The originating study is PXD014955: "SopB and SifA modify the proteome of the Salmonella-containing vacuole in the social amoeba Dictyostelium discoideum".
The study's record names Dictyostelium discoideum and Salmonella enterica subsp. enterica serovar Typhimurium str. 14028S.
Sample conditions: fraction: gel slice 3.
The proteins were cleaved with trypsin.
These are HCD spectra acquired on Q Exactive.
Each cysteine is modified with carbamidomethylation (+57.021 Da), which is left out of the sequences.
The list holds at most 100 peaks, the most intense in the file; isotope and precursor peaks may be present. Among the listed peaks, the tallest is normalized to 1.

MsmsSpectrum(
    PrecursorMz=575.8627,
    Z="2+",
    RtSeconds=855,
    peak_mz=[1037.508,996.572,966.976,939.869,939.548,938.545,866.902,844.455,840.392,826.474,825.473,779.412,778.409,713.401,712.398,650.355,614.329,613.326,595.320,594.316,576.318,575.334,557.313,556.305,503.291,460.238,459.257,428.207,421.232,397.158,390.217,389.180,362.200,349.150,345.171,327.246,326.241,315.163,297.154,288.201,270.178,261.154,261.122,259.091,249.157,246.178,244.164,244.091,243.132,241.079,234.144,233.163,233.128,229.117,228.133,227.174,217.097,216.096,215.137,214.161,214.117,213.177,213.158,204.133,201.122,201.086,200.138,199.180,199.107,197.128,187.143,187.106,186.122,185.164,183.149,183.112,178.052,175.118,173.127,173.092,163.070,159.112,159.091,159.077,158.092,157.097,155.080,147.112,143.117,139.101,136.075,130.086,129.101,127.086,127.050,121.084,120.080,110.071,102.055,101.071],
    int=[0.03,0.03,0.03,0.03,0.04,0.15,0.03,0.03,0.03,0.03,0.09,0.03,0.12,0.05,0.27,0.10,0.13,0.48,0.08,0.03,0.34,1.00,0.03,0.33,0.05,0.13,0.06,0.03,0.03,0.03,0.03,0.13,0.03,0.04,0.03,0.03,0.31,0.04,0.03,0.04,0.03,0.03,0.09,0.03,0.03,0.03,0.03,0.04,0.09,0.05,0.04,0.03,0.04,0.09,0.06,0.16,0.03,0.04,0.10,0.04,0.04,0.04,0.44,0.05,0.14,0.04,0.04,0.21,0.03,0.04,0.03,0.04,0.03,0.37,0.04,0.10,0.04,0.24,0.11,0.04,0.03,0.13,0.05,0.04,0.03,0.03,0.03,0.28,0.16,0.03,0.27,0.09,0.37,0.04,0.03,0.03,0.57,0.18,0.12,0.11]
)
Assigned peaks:
ion	m/z
y1-H2O+	129.101
y1-NH3+	130.086
y1+	147.112
a2+	185.164
y2-H2O+	186.122
y2-NH3+	187.106
y2+	204.133
b2+	213.158
b2+ 13C	214.161
int(GTG)	216.096
int(LVG)	270.178
b3+	326.241
b3+ 13C	327.246
y4-NH3+	345.171
y4+	362.200
y5+	459.257
y6+	556.305
y7-H2O+	595.320
y7+	613.326
y7+ 13C	614.329
y8+	712.398
y8+ 13C	713.401
y9+	825.473
y9+ 13C	826.474
Proposed sequence: VILLVGPPGTGK, probability 0.99
Precursor error: -1.1 ppm
Cleavages seen: 9 of 11
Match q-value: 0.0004
Neutral mass: 1149.711 Da
Residues whose order the peaks leave open: V1-I2, G9-T10